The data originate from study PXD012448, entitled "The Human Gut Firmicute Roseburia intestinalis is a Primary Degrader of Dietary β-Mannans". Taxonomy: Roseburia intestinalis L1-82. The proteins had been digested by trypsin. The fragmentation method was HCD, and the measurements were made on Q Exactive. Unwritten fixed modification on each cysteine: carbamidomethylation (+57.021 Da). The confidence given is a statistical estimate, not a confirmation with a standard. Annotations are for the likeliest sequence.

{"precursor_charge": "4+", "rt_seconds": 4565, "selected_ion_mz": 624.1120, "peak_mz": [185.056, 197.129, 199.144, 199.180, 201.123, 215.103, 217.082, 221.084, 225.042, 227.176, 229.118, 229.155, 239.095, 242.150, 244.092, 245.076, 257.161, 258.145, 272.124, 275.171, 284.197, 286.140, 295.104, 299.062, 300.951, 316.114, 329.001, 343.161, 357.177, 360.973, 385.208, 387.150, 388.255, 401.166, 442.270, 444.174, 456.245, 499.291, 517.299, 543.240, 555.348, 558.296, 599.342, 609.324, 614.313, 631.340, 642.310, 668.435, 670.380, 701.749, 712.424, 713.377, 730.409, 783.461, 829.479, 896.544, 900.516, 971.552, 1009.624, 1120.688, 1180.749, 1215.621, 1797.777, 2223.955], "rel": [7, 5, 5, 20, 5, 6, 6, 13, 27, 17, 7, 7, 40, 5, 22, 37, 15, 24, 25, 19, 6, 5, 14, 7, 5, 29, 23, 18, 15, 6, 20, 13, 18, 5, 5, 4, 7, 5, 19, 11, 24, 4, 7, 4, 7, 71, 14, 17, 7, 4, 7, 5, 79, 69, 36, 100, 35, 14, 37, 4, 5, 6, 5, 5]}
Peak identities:
- 275.171: y2+
- 388.255: y3+
- 517.299: y4+
- 631.340: y5+
- 730.409: y6+
- 829.479: y7+
- 900.516: y8+
- 971.552: y9+
- 1215.621: y11+
- 229.118: b2+
- 599.342: b5+
- 712.424: b6+
- 783.461: b7+
- 896.544: b8+
- 1009.624: b9+
- 257.161: y2-H2O+
- 258.145: y2-NH3+
- 499.291: y4-H2O+
- 614.313: y5-NH3+
- 713.377: y6-NH3+
- 201.123: a2+
- 199.144: internal VV
- 199.180: internal II-CO
- 215.103: internal VD
- 217.082: internal DE-CO
- 227.176: internal II
- 242.150: internal LQ
- 244.092: internal NE
- 245.076: internal DE
- 272.124: internal GVD
- 284.197: internal ILG
- 316.114: internal DEA
- 343.161: internal VNE
- 357.177: internal NEL
- 385.208: internal LGVD
- 387.150: internal DEAA
- 401.166: internal GVDE
- 456.245: internal VNEL
Likeliest peptide: IDLKELAIILGVDEAAVVNELQK
Confidence: high
Other candidates: none found
Molecular formula: C112H193N27O36
Mass error: +3.5 ppm
Intensity explained: 76%
Bonds covered: 15 of 22
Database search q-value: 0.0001
Residues the ladder does not order: I1-D2, L3-E5, L10-V12, D13-E14, Q22-K23